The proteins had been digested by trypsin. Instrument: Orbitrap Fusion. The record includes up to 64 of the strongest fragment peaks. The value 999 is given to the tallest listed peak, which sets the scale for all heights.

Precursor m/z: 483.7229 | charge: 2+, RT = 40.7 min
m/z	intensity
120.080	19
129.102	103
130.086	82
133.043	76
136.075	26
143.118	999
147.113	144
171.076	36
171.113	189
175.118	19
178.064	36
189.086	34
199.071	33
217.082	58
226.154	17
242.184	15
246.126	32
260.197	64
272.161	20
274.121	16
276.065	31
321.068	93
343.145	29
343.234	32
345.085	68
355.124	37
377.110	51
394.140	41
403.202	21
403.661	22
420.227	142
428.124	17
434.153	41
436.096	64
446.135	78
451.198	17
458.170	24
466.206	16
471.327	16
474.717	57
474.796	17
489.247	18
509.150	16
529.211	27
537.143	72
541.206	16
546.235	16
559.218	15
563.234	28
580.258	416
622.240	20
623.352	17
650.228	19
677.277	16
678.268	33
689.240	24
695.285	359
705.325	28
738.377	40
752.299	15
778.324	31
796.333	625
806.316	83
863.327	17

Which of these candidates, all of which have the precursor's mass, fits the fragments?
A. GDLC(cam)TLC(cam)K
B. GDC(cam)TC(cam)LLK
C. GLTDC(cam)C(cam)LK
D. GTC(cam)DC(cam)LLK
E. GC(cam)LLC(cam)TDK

Candidate C: GLTDC(cam)C(cam)LK.

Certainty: 0.99
Peak assignments: 147.11 [y1] | 260.20 [y2] | 420.23 [y3] | 580.26 [y4] | 695.29 [y5] | 796.33 [y6] | 171.11 [b2] | 272.16 [b3] | 129.10 [y1-H2O] | 130.09 [y1-NH3] | 242.18 [y2-H2O] | 403.20 [y3-NH3] | 563.23 [y4-NH3] | 677.28 [y5-H2O] | 778.32 [y6-H2O] | 529.21 [b5-H2O] | 689.24 [b6-H2O] | 143.12 [a2] | 474.72 [precursor-H2O^2+] | 189.09 [internal TD-CO] | 199.07 [internal TD-H2O] | 217.08 [internal TD] | 246.13 [internal C(cam)L-CO] | 274.12 [internal C(cam)L] | 276.07 [internal DC(cam)] | 321.07 [internal C(cam)C(cam)] | 377.11 [internal TDC(cam)] | 434.15 [internal C(cam)C(cam)L] | 436.10 [internal DC(cam)C(cam)] | 537.14 [internal TDC(cam)C(cam)] | 133.04 [imm C(cam)]